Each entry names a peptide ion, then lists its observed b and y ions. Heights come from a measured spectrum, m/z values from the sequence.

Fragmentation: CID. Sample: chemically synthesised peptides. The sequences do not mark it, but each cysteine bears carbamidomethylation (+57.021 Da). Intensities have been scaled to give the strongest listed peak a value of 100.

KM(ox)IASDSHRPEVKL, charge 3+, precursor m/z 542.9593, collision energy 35
195.114 2 b3++
260.197 9 y2+
276.138 4 b2+
359.265 28 y3+
371.235 2 y6++
389.222 2 b3+
439.764 4 y7++
443.708 4 b8++
460.259 6 b4+
483.280 57 y8++
488.308 2 y4+
521.759 87 b9++
570.285 6 b10++
584.309 6 y10++
585.361 9 y5+
619.828 19 y11++
634.806 100 b11++
662.318 42 b6+
676.370 30 y12++
684.340 94 b12++
741.462 13 y6+
748.388 43 b13++
749.350 79 b7+

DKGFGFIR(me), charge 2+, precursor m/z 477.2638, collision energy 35
189.135 3 y1+
244.129 11 b2+
301.151 4 b3+
302.219 3 y2+
419.750 59 y7++
448.219 8 b4+
449.287 5 y3+
505.241 1 b5+
506.309 28 y4+
653.377 18 y5+
710.398 100 y6+
765.393 3 b7+

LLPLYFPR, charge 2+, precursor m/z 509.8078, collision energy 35
227.175 6 b2+
396.724 100 y6++
419.240 2 y3+
437.312 1 b4+
582.303 2 y4+
600.376 1 b5+
792.440 19 y6+

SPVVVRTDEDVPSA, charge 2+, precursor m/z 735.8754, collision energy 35
274.140 29 y3+
373.208 2 y4+
549.775 2 b10++
599.309 3 b11++
638.398 2 b6+
647.836 7 b12++
691.352 5 b13++
692.359 3 y13++
854.473 1 b8+
983.516 2 b9+
989.453 1 y9+
1088.522 2 y10+
1098.543 4 b10+
1197.611 100 b11+

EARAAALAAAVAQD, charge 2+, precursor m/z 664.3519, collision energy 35
262.103 21 y2+
333.140 39 y3+
357.188 3 b3+
377.714 1 b8++
413.233 12 b9++
428.225 2 b4+
432.209 18 y4+
448.751 57 b10++
498.285 100 b11++
503.246 20 y5+
533.804 65 b12++
564.312 2 y12++
570.299 8 b6+
574.283 18 y6+
597.833 34 b13++
599.831 1 y13++
645.320 18 y7+
683.383 23 b7+
754.421 26 b8+
758.404 6 y8+
825.458 31 b9+
829.441 3 y9+
896.495 50 b10+
971.516 1 y11+
995.563 99 b11+
1066.600 40 b12+

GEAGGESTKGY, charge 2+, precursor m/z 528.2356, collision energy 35
182.081 25 y1+
187.071 48 b2+
239.103 54 y2+
258.108 22 b3+
315.130 21 b4+
367.198 24 y3+
371.174 2 y7++
372.151 8 b5+
399.685 2 y8++
435.204 97 y9++
437.699 7 b10++
468.245 28 y4+
499.725 3 y10++
501.194 39 b6+
555.277 94 y5+
588.226 12 b7+
684.320 29 y6+
689.274 16 b8+
741.341 49 y7+
798.363 99 y8+
817.369 96 b9+
869.400 100 y9+
874.390 54 b10+

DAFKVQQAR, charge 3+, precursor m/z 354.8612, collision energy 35
187.071 12 b2+
246.156 1 y2+
365.222 13 y6++
374.215 3 y3+
438.756 100 y7++
474.275 1 y8++

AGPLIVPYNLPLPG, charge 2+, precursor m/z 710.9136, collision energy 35
339.203 2 b4+
383.229 4 y4+
452.287 14 b5+
496.313 2 y5+
551.355 76 b6+
610.356 2 y6+
811.471 2 b8+
870.472 100 y8+
925.514 2 b9+
969.540 19 y9+
1038.598 9 b10+
1248.735 32 b12+

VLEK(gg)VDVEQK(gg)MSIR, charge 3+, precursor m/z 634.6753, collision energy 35
213.160 11 b2+
288.203 3 y2+
342.202 4 b3+
375.235 24 y3+
438.740 6 y6++
503.261 9 y7++
506.276 30 y4+
513.777 3 b8++
552.795 25 y8++
577.806 4 b9++
584.340 11 b4+
610.309 27 y9++
659.843 14 y10++
683.409 12 b5+
698.875 12 b10++
748.413 16 y5+
764.395 5 b11++
780.912 34 y11++
798.436 15 b6+
807.911 4 b12++
845.433 100 y12++
864.453 4 b13++
876.472 11 y6+
897.504 9 b7+
901.975 11 y13++
1005.515 6 y7+
1026.547 5 b8+
1104.583 3 y8+
1154.605 2 b9+
1219.610 2 y9+
1318.678 1 y10+

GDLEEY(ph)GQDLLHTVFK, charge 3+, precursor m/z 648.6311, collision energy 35
286.140 7 b3+
294.181 2 y2+
316.182 1 y5++
372.724 1 y6++
415.182 8 b4+
429.266 5 y7++
494.297 3 y4+
544.225 5 b5+
550.809 1 y9++
579.319 30 y10++
631.356 12 y5+
700.834 50 y11++
725.798 2 b12++
744.440 4 y6+
765.355 100 y12++
787.255 3 b6+
825.856 1 b14++
829.877 46 y13++
857.524 2 y7+
886.419 32 y14++
899.390 2 b15++
972.335 3 b8+
1087.362 2 b9+

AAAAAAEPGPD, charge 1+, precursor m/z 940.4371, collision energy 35
285.156 1 b4+
288.119 3 y3+
356.193 5 b5+
385.172 62 y4+
427.230 7 b6+
514.214 12 y5+
556.273 100 b7+
585.251 2 y6+
653.325 4 b8+
656.289 29 y7+
710.347 18 b9+
727.326 11 y8+
798.363 19 y9+
807.400 3 b10+